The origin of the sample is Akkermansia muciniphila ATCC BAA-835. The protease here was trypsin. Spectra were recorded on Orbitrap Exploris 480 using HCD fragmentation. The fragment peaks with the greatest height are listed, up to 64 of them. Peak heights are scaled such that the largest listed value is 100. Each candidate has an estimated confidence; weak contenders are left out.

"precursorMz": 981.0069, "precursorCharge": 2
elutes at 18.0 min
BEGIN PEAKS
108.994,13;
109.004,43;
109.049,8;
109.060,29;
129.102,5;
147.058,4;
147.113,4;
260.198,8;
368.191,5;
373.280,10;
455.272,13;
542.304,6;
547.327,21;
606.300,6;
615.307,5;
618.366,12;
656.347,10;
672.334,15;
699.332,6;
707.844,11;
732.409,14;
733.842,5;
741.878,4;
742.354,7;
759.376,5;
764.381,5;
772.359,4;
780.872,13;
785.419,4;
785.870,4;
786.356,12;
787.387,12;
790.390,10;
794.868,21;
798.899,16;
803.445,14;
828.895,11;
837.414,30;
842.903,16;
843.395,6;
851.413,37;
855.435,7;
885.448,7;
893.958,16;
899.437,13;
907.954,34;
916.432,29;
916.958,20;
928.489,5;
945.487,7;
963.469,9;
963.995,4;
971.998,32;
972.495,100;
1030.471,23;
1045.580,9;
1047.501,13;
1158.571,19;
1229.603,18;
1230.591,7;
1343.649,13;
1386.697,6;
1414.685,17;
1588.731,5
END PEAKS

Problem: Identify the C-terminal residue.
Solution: K = lysine.

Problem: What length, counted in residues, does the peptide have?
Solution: Its length is 17 residues.

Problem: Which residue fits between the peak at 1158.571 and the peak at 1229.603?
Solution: For a gap of 71.032, the match is alanine (A), with residue mass 71.037.

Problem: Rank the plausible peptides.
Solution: RGQISNMENKANAC(+71.04)ILK
Confidence in the match: fairly confident

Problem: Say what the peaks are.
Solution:
m/z 129.102: y1-H2O
m/z 147.113: y1
m/z 260.198: y2
m/z 373.280: y3
m/z 455.272: b4
m/z 542.304: b5
m/z 547.327: y4
m/z 606.300: b11-H2O²⁺
m/z 615.307: b11²⁺
m/z 618.366: y5
m/z 656.347: b6
m/z 672.334: b12²⁺
m/z 699.332: b13-NH3²⁺
m/z 707.844: b13²⁺
m/z 732.409: y6
m/z 785.870: b14-H2O²⁺
m/z 786.356: b14-NH3²⁺
m/z 787.387: b7
m/z 794.868: b14²⁺
m/z 803.445: y7
m/z 842.903: b15-NH3²⁺
m/z 851.413: b15²⁺
m/z 893.958: y16-H2O²⁺
m/z 899.437: b16-NH3²⁺
m/z 907.954: b16²⁺
m/z 916.432: b8
m/z 971.998: prec-H2O²⁺
m/z 972.495: prec-NH3²⁺
m/z 1030.471: b9
m/z 1045.580: y9
m/z 1158.571: b10
m/z 1229.603: b11
m/z 1343.649: b12
m/z 1386.697: a13
m/z 1414.685: b13
m/z 1588.731: b14

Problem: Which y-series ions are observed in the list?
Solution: y1, y2, y3, y4, y5, y6, y7 and y9.